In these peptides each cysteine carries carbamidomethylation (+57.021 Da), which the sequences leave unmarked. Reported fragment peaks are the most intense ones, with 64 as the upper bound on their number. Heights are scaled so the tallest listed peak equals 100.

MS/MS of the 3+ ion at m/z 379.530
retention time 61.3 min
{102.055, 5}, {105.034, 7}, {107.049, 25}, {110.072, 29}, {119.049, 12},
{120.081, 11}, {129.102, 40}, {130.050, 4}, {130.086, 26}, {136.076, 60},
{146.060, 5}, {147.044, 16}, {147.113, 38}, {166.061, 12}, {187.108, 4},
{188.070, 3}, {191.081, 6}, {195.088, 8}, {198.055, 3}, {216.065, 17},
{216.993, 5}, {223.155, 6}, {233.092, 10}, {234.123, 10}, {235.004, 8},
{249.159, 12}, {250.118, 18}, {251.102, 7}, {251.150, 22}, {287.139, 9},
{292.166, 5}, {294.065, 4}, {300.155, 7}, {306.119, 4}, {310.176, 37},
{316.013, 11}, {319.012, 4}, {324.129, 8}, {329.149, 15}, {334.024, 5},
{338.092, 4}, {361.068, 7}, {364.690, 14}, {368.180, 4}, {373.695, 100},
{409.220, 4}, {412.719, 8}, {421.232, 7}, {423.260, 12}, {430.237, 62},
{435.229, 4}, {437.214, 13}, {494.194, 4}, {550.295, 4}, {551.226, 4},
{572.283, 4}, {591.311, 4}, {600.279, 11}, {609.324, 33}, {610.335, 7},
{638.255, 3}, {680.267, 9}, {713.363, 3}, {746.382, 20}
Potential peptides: {"NYIHGELYK": 0.99}
Modifications: none; Matched intensity: 65%; Bond coverage: 6 of 8; From protein: Cell surface A33 antigen (GPA33, Q99795); Protein positions: 78-86; Species: Homo sapiens
Fragment assignments:
* 373.695 = y6++
* 430.237 = y7++
* 136.076 = Imm-Y
* 129.102 = y1-H2O
* 147.113 = y1
* 310.176 = y2
* 609.324 = y5
* 110.072 = Imm-H
* 130.086 = y1-NH3
* 251.150 = internal IH
* 746.382 = y6
* 250.118 = a2
* 364.690 = y6-H2O++
* 437.214 = internal IHGE
* 423.260 = y3
* 324.129 = internal HGE
* 195.088 = internal HG
* 421.232 = y7-H2O++
* 300.155 = internal GEL
* 223.155 = internal IH-CO
* 292.166 = y2-H2O
* 102.055 = Imm-E
* 591.311 = y5-H2O
* 306.119 = internal HGE-H2O

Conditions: The sample under study is from Homo sapiens. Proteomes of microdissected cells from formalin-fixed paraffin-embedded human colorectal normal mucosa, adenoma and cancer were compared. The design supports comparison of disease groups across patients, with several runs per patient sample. Recorded for this sample: material: colorectal tissue, microdissected cells (FFPE); clinical group: adenoma. The digestion used trypsin. The fragmentation method was HCD.